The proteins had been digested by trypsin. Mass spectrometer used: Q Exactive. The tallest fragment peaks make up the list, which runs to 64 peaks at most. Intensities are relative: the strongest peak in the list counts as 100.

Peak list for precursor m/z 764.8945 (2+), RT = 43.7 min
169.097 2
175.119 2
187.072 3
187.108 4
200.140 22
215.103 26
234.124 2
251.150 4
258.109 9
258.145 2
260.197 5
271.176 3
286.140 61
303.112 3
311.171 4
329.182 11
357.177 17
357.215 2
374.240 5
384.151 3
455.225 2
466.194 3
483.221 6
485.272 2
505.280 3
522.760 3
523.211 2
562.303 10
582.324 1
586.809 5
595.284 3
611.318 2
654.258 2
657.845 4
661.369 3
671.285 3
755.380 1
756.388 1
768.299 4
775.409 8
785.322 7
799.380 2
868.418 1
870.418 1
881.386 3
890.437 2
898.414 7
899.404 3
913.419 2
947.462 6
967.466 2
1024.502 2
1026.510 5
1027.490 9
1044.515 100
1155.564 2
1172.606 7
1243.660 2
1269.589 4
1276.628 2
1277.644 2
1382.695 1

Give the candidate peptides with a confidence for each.
VDAAKPGDNVGMNIK
Match confidence: confident
Runners-up: -

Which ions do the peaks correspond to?
187.072 -> int DA, 187.108 -> a2, 200.140 -> int AK, 215.103 -> b2, 258.109 -> int DAA, 258.145 -> a3, 260.197 -> y2, 271.176 -> int AAK, 286.140 -> b3, 303.112 -> int GMN, 311.171 -> b7-H2O^2, 329.182 -> a4, 357.177 -> b4, 357.215 -> y3-NH3, 374.240 -> y3, 384.151 -> int PGDN, 483.221 -> int PGDNV, 485.272 -> b5, 505.280 -> y4, 522.760 -> y10^2, 562.303 -> y5, 582.324 -> b6, 586.809 -> y11^2, 657.845 -> y13^2, 661.369 -> y6, 775.409 -> y7, 868.418 -> b9, 890.437 -> y8, 947.462 -> y9, 1024.502 -> b11, 1026.510 -> y10-H2O, 1027.490 -> y10-NH3, 1044.515 -> y10, 1172.606 -> y11, 1269.589 -> b13

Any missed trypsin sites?
Zero missed sites.

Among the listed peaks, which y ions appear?
y2, y3, y4, y5, y6, y7, y8, y9, y10, y11 and y13.

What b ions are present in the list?
b2, b3, b4, b5, b6, b9, b11 and b13.